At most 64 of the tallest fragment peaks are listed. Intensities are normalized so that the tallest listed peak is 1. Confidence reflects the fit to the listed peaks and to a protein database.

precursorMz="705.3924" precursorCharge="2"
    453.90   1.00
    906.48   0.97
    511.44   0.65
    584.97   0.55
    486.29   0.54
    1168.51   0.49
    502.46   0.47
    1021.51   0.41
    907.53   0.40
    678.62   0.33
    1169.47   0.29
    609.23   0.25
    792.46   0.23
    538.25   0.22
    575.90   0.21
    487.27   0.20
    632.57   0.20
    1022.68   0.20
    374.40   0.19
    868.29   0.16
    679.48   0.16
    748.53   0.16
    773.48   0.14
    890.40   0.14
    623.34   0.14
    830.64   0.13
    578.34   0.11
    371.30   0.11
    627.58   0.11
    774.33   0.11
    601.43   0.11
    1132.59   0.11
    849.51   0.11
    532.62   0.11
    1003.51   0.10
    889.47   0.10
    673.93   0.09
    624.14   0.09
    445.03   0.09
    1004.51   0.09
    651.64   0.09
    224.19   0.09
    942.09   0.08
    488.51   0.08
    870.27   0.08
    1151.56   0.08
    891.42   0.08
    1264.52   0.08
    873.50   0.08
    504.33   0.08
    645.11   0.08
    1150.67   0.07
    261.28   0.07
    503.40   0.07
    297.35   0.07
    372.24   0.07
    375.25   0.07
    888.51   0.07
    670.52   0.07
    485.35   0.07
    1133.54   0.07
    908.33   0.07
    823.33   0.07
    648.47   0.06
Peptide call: QIFN(+0.98)GTFVKLNK
Probability correct: 99%
PTMs: deamidation on N4; Calculated mass: 1408.7715 Da; Precursor mass error: -0.9 ppm; Intensity explained: 69%; Bonds covered: 9 of 11; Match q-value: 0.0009; Order not shown by the fragments: Q1-I2, N11-K12
Assignments: b2-H2O at 224.19, y2 at 261.28, b3-H2O at 371.30, y3 at 374.40, y3 isotope at 375.25, y8++ at 453.90, y4-NH3 at 485.35, b4-H2O at 486.29, y4 at 502.46, y4 isotope at 503.40, b4 at 504.33, y9++ at 511.44, y10++ at 584.97, y5 at 601.43, b11++ or y11-H2O++ at 632.57, b6-NH3 at 645.11, y6 at 748.53, b7-NH3 at 792.46, y7 at 849.51, y8-H2O at 888.51, y8-NH3 at 889.47, b8-H2O at 890.40, y8 at 906.48, y8 isotope at 907.53, y9-H2O at 1003.51, y9 at 1021.51, y9 isotope at 1022.68, b10-NH3 at 1132.59, b10-NH3 isotope at 1133.54, y10-H2O at 1150.67, y10-NH3 at 1151.56, y10 at 1168.51, y10 isotope at 1169.47

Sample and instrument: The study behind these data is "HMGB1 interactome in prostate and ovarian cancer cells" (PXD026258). Sample origin: Homo sapiens. The sample: material: cancer cells. Digestion protease: trypsin. Instrument used: LTQ Orbitrap Velos. Fragmentation used: CID. Low-resolution MS/MS; allow 0.5 m/z on fragment masses.